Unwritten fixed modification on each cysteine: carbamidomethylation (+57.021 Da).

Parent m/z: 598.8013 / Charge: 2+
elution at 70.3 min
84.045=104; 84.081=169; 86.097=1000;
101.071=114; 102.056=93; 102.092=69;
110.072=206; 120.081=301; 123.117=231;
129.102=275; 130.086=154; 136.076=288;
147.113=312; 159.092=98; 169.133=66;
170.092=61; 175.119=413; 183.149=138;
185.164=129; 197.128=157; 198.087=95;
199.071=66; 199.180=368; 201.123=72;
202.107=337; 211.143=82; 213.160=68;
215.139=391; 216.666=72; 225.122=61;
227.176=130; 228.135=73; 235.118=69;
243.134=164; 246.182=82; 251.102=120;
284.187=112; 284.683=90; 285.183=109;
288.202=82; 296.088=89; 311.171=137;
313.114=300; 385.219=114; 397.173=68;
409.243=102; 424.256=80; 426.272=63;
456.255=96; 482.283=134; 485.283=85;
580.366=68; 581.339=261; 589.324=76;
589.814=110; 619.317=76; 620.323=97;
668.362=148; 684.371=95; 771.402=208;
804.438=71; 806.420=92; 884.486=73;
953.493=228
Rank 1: (+26.02)-NGDLSFQYVK, favoured
Measured neutral mass: 1195.588 Da
Peaks accounted for: 86.097 [Imm-L/I], 147.113 [y1], 120.081 [Imm-F], 313.114 [b3], 136.076 [Imm-Y], 129.102 [y1-H2O], 771.402 [y6], 84.081 [Imm-K-NH3], 130.086 [y1-NH3], 101.071 [Imm-Q], 84.045 [Imm-Q-NH3], 409.243 [y3], 684.371 [y5], 198.087 [b2], 296.088 [b3-NH3], 246.182 [y2], 884.486 [y7], 170.092 [a2]

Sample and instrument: The sample was prepared from Mus musculus. Recorded for this sample: strain: C57BL/6; material: jejunum enterocytes. Peptides were produced with trypsin as the protease. The data were collected using HCD fragmentation.